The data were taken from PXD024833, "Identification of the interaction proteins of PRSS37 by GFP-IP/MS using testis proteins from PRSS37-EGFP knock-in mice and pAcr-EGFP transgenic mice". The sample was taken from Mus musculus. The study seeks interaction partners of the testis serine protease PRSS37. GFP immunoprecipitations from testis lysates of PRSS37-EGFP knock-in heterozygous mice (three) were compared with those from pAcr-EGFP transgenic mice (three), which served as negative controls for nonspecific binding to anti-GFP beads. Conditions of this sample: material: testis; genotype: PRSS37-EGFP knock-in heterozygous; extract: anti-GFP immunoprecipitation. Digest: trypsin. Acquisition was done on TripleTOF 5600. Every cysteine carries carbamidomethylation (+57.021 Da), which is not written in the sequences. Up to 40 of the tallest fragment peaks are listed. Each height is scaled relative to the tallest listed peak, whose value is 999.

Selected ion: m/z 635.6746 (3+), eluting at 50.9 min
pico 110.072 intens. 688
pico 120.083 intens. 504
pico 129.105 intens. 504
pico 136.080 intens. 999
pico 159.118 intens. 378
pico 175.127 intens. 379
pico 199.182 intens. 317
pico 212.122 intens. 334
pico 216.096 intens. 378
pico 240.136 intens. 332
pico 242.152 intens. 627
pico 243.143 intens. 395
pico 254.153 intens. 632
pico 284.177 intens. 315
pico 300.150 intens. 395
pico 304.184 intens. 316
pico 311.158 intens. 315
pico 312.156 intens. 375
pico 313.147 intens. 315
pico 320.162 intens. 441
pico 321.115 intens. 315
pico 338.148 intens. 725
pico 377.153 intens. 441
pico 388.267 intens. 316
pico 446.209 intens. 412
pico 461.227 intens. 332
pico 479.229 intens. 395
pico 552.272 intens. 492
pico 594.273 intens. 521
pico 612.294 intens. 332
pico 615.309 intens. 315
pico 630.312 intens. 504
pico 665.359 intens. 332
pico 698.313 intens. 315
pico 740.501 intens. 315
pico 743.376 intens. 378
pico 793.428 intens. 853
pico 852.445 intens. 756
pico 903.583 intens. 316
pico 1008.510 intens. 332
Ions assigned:
y2 284.177
y5 630.312
y6 743.376
b5 552.272
b6 665.359
b7 793.428
y5-H2O 612.294
internal LAG 242.152
internal EHA 338.148
imm H 110.072
Assignment: TLEHALQLAGQLQSMHK
Confidence in the match: very likely, 90%
Modified residues: none
Matched intensity: 30%
Cleavages seen: 6 of 16
Source protein: Dystonin (Dst, Q91ZU6)
Order taken from the database: T1-A5, L8-Q11, Q13-M15, H16-K17